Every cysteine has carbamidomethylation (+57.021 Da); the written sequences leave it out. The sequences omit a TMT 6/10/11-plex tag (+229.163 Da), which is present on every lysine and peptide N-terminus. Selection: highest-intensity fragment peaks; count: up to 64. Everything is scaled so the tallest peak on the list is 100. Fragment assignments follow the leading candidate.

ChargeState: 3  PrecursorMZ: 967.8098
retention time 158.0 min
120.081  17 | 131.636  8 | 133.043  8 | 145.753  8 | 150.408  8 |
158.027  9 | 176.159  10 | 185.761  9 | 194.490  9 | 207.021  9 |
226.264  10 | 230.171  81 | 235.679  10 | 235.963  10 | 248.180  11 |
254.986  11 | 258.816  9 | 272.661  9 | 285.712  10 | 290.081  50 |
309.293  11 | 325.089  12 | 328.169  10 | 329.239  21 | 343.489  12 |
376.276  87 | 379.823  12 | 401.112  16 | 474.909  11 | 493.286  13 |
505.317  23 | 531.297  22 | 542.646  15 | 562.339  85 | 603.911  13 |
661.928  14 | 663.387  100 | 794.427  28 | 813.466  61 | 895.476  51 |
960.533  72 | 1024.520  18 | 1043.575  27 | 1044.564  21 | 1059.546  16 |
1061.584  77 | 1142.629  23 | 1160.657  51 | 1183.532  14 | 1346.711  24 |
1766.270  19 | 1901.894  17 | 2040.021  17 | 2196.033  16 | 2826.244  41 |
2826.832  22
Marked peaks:
| m/z | ion |
|---|---|
| 376.276 | y1 |
| 505.317 | y2 |
| 562.339 | y3 |
| 663.387 | y4 |
| 794.427 | y5 |
| 895.476 | y6 |
| 1024.520 | y7 |
| 329.239 | b1 |
| 813.466 | b5 |
| 960.533 | b6 |
| 1061.584 | b7 |
| 1160.657 | b8 |
| 1346.711 | b10 |
| 1043.575 | b7-H2O |
| 1044.564 | b7-NH3 |
| 1142.629 | b8-H2O |
| 290.081 | internal-EC |
| 120.081 | Imm-F |
| 133.043 | Imm-C(cam) |
| 230.171 | intact tag |
Top candidate: VIQNEFTVGEECELETMTGEK, 0.99
Mass error: -3.9 ppm; Explained intensity: 66%; Neutral mass: 2900.408 Da; Residues the ladder does not order: I2-E5, G9-E10, E11-L14

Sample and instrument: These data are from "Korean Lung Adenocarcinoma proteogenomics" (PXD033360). The sample was obtained from Homo sapiens. Digestion enzyme: trypsin. MS2 spectra: HCD, acquired on Q Exactive.